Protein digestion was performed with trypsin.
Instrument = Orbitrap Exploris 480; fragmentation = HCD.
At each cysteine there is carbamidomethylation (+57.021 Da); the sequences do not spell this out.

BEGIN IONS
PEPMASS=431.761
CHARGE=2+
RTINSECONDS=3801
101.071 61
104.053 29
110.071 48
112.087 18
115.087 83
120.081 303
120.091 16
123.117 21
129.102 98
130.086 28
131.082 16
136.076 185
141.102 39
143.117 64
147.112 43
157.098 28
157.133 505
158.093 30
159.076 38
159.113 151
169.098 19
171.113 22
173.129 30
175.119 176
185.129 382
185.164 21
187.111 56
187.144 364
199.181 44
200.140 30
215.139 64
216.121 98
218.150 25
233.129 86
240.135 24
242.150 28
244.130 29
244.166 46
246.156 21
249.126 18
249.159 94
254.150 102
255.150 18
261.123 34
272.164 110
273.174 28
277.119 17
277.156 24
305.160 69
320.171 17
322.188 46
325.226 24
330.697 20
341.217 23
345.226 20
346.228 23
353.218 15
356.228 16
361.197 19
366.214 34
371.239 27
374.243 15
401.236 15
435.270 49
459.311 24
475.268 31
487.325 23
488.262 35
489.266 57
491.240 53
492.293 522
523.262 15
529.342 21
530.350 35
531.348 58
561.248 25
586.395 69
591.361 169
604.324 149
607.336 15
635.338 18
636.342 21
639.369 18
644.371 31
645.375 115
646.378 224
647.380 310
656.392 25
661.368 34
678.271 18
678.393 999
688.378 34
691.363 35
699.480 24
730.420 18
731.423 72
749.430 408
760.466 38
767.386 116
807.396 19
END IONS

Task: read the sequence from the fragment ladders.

The precursor at m/z 431.761 with charge 2+ has a neutral mass of 861.507 Da.

For the y series, read from the C-terminus and start from water plus a proton (19.018):
y1 175.119: +156.101 = R
y2 322.188: +147.069 = F
y3 435.270: +113.082 = L/I
y4 492.293: +57.023 = G
y5 591.361: +99.068 = V
y6 678.393: +87.032 = S
y7 749.430: +71.037 = A
Difference between MH+ and the last y ion: 113.08 = L/I

b series, N-terminal end first, starting from the mass of a proton (1.007):
b2 185.129: +184.122 = a gap, perhaps A + L/I
b3 272.164: +87.035 = S

The sequence assigned to this spectrum is LASVGIFR, and its computed mass is 861.507 Da. The steps do not tell L from I, so the letters chosen there are not shown by the ladders.

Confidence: high
Ions assigned: 112.087 -> imm. R-17; 120.081 -> imm. F; 129.102 -> int(VG-28); 131.082 -> int(AS-28); 143.117 -> int(GI-28); 157.098 -> int(VG); 157.133 -> a2; 158.093 -> y1-17; 159.076 -> int(AS); 171.113 -> int(GI); 175.119 -> y1; 185.129 -> b2; 244.130 -> int(SVG); 244.166 -> a3; 254.150 -> b3-18; 272.164 -> b3; 305.160 -> y2-17; 322.188 -> y2; 330.697 -> y6-18(2+); 353.218 -> b4-18; 366.214 -> y7-18(2+); 435.270 -> y3; 475.268 -> y4-17; 492.293 -> y4; 591.361 -> y5; 661.368 -> y6-17; 678.393 -> y6; 731.423 -> y7-18; 749.430 -> y7